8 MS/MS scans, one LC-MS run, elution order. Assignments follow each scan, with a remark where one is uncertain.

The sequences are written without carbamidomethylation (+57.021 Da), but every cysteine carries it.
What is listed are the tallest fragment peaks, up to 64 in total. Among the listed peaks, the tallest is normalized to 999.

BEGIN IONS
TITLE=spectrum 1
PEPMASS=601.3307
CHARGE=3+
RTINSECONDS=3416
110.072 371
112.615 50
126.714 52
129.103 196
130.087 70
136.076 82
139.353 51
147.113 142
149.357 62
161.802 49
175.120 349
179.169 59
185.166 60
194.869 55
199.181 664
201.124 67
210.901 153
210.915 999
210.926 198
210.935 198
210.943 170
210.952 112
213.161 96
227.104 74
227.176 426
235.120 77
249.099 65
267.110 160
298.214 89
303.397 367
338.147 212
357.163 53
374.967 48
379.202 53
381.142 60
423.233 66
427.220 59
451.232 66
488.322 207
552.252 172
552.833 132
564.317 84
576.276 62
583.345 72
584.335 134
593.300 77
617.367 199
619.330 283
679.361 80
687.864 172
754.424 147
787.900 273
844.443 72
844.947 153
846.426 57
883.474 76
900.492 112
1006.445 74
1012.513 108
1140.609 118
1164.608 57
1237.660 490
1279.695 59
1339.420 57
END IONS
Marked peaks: 110.07 [H immonium], 175.12 [y1], 185.17 [internal VI-CO], 199.18 [a2], 201.12 [internal TV], 213.16 [internal VI], 227.18 [b2], 235.12 [internal HP], 249.10 [internal EH-H2O], 267.11 [internal EH], 298.21 [b3], 338.15 [internal AEH], 451.23 [internal LAEH], 488.32 [y4], 564.32 [b5], 617.37 [y5], 619.33 [y10 2+], 687.86 [y11 2+], 754.42 [y6], 787.90 [y13 2+], 844.44 [y14 2+], 844.95 [y14 2+ isotope], 883.47 [y7], 900.49 [b8-H2O], 1012.51 [y8], 1140.61 [y9], 1237.66 [y10]
Match: ILAEHPKEEHETVIR as its M+1 isotope (confidence 0.99)
Chemical formula: C79H129N23O25
Calculated monoisotopic mass: 1799.9530 Da
Intensity explained: 54%
Protein: GM14286p (Pdp, Q9W3Q1)
Species: Drosophila melanogaster

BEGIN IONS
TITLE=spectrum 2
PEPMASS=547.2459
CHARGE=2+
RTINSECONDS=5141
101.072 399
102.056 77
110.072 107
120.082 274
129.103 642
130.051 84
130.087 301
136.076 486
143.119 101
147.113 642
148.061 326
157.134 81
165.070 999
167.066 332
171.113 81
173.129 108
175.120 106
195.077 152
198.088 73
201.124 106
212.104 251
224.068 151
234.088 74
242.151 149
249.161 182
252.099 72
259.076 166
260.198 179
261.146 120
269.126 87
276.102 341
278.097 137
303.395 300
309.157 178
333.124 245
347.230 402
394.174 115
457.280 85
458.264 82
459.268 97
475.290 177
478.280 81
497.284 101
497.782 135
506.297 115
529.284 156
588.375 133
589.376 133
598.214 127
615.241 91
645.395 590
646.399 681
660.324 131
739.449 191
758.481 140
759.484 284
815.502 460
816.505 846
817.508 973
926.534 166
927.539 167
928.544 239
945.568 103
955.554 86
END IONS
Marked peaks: 101.07 [a1], 102.06 [E immonium], 120.08 [F immonium], 130.05 [y1-H2O], 148.06 [y1], 261.15 [y2], 598.21 [b5-NH3], 615.24 [b5]
Match: QQQDDFAIE (confidence 0.35)

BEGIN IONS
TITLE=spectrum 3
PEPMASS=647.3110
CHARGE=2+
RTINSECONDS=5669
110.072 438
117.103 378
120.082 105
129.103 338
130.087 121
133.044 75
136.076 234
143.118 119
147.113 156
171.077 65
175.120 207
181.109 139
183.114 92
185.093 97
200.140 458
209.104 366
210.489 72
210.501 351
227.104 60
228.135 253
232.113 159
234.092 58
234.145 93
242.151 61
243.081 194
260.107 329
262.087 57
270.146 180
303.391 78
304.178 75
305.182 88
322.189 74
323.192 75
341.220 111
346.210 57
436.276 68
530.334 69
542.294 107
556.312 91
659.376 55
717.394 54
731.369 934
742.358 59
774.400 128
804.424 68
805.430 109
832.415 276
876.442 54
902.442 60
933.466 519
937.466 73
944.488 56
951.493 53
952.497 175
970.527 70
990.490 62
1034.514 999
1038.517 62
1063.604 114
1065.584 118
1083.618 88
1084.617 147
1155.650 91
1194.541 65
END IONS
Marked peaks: 133.04 [C(cam) immonium], 175.12 [y1], 232.11 [a2], 260.11 [b2], 731.37 [y5], 832.42 [y6], 933.47 [y7], 1034.51 [y8], 1194.54 [y9]
Match: VCTTTPCWLR (confidence 0.99)
Chemical formula: C55H88N16O16S2
Calculated monoisotopic mass: 1292.6006 Da
Intensity explained: 34%
Protein: GH08937p (ND-24, Q7JYN2)
Species: Drosophila melanogaster

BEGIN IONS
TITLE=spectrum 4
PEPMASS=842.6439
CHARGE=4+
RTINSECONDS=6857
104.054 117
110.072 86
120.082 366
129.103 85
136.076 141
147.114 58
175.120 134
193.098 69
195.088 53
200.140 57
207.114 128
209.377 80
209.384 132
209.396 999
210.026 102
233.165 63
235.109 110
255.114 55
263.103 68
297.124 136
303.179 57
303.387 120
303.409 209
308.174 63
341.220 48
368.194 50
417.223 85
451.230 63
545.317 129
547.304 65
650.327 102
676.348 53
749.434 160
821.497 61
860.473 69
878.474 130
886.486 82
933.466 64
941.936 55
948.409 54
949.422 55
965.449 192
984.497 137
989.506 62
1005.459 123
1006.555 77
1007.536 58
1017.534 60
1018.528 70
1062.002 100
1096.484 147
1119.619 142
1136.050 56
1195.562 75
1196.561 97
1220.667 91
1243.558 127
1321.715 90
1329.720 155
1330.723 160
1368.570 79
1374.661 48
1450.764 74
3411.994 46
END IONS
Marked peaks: 104.05 [M immonium], 110.07 [H immonium], 120.08 [F immonium], 136.08 [Y immonium], 175.12 [y1], 195.09 [b2], 303.18 [y2], 308.17 [b3], 417.22 [y3], 545.32 [y4], 650.33 [b6], 886.49 [y7], 965.45 [b9], 1005.46 [y17 2+], 1017.53 [y8], 1062.00 [y18 2+], 1096.48 [b10], 1243.56 [b11], 1374.66 [y11]
Match: GHLDNISNNMFIGATNYENNEMNNIKNQR as its M+2 isotope (confidence 0.98)
Chemical formula: C139H217N45O49S2
Calculated monoisotopic mass: 3364.5313 Da
Intensity explained: 31%
Protein: Aconitate hydratase, mitochondrial (mAcon1, Q9VIE8)
Species: Drosophila melanogaster

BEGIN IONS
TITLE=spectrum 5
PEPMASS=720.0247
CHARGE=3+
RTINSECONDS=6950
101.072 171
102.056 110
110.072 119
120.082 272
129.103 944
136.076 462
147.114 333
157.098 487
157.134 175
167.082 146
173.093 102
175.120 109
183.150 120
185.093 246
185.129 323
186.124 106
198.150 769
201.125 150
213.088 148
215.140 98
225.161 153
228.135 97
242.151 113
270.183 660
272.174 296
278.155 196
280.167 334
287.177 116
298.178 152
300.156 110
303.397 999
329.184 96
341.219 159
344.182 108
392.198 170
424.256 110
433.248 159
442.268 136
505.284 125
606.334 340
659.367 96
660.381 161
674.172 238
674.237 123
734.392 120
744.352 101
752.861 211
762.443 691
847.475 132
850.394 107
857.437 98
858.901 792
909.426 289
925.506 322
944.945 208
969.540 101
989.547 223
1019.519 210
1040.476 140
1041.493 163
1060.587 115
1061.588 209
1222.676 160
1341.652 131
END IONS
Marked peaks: no ion series assigned
Match: unassigned

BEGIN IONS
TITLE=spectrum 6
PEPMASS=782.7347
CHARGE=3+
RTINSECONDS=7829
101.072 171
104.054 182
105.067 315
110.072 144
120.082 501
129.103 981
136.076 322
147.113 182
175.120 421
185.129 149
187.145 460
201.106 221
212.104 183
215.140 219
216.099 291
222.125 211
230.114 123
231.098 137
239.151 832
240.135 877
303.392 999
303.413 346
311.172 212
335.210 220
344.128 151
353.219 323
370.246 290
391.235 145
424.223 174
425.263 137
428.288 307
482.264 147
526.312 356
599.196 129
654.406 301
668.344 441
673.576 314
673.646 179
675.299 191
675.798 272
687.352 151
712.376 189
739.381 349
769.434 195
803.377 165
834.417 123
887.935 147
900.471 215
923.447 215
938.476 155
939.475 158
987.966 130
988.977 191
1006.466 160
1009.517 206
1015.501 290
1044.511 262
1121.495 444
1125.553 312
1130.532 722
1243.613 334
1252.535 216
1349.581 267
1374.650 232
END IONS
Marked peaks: 101.07 [a1], 104.05 [M immonium], 110.07 [H immonium], 175.12 [y1], 239.15 [b2-H2O], 240.14 [b2-NH3], 353.22 [b3-NH3], 370.25 [b3], 425.26 [y3], 482.26 [b4-NH3], 526.31 [y4], 654.41 [y5], 769.43 [y6], 887.94 [y15 2+], 900.47 [y7], 923.45 [y16 2+], 987.97 [y17 2+], 1015.50 [y8], 1044.51 [y18 2+], 1130.53 [y9], 1243.61 [y10], 1374.65 [y11]
Match: QKIEAAVTEMIDDMDKTHLR as its M+2 isotope (confidence 0.99)
Chemical formula: C98H166N28O34S2
Calculated monoisotopic mass: 2343.1563 Da
Intensity explained: 38%
Protein: GEO08987p1 (Dmel\CG5323, Q7JVK8)
Species: Drosophila melanogaster

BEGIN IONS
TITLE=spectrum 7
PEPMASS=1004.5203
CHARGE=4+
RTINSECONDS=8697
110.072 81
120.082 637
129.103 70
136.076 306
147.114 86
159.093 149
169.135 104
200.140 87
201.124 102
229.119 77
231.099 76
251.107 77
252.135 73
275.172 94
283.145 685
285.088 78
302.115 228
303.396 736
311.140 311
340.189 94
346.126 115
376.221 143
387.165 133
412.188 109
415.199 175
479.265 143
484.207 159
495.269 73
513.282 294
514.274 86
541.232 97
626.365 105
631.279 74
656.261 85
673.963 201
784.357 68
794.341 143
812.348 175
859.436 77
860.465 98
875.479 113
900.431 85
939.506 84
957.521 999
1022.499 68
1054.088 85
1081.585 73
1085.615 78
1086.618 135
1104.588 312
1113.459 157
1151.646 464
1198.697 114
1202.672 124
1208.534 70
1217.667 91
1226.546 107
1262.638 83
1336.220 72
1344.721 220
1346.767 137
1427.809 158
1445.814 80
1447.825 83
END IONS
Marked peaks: 110.07 [H immonium], 120.08 [F immonium], 129.10 [y1-H2O], 136.08 [Y immonium], 147.11 [y1], 159.09 [W immonium], 201.12 [internal DL-CO], 229.12 [internal DL], 231.10 [internal TE], 275.17 [y2], 283.15 [a2], 302.12 [internal WD], 311.14 [b2], 346.13 [internal TED], 376.22 [y3], 387.17 [internal GNNT], 412.19 [b3], 415.20 [internal WDL], 479.27 [y8 2+], 495.27 [y4-H2O], 513.28 [y4], 541.23 [b4], 626.37 [y5], 656.26 [b5], 784.36 [a7], 794.34 [b7-H2O], 812.35 [b7], 860.47 [y7], 939.51 [y8-H2O], 957.52 [y8], 1104.59 [y9], 1113.46 [b9], 1151.65 [y19 2+], 1208.53 [b10-H2O], 1217.67 [y10], 1226.55 [b10], 1336.22 [y23-NH3 2+], 1344.72 [y23 2+], 1427.81 [y12]
Match: FYTEDGVWDLVGNNTPVFFIRDPILFPSFIHTQK as its M+2 isotope (confidence 0.98)
Chemical formula: C192H274N44O51
Calculated monoisotopic mass: 4012.0200 Da
Intensity explained: 71%
Protein: Catalase (Cat, P17336)
Species: Drosophila melanogaster

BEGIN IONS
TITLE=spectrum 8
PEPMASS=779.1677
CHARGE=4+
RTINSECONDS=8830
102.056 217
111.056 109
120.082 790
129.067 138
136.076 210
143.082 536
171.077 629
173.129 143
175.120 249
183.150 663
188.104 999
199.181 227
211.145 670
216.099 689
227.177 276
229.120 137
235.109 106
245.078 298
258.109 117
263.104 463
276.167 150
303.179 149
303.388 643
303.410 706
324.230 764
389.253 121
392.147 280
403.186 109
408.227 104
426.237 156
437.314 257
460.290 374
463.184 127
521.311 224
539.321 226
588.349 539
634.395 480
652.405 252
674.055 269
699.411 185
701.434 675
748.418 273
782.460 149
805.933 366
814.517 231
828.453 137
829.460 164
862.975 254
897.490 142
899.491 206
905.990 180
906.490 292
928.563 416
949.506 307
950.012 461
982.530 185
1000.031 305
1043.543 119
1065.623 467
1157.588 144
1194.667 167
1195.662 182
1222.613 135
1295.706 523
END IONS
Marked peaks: 102.06 [E immonium], 120.08 [F immonium], 175.12 [y1], 183.15 [internal PI-CO], 188.10 [a2], 199.18 [internal IL-CO], 211.15 [internal PI], 216.10 [b2], 227.18 [internal IL], 229.12 [internal LD], 235.11 [internal FD-CO], 245.08 [internal DE], 263.10 [internal FD], 276.17 [y2], 324.23 [internal PIL], 389.25 [y3], 392.15 [internal FDE], 403.19 [internal SSLD], 408.23 [b4-H2O], 426.24 [b4], 437.31 [internal PILI], 460.29 [y4], 463.18 [internal FDEA], 521.31 [b5-H2O], 539.32 [b5], 588.35 [y5], 634.40 [b6-H2O], 652.41 [b6], 699.41 [internal PILIFD], 701.43 [y6], 748.42 [y13 2+], 805.93 [y14 2+], 814.52 [y7], 905.99 [y16 2+], 906.49 [y16 2+ isotope], 928.56 [y8], 949.51 [y17 2+], 950.01 [y17 2+ isotope], 1000.03 [y18 2+], 1043.54 [b9], 1065.62 [y9], 1157.59 [y21 2+], 1194.67 [y10], 1195.66 [y10 isotope], 1222.61 [y22-NH3 2+], 1295.71 [y11]
Match: NTPILIFDEATSSLDSITEHNILQALTR as its M+1 isotope (confidence 0.99)
Chemical formula: C136H222N36O47
Calculated monoisotopic mass: 3111.6088 Da
Intensity explained: 76%

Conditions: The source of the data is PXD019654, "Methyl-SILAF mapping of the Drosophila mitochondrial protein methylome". The sample was sourced from Drosophila melanogaster. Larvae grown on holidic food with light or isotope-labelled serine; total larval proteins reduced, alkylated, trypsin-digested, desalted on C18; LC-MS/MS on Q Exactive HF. Cleaved with trypsin. Dissociation method: HCD.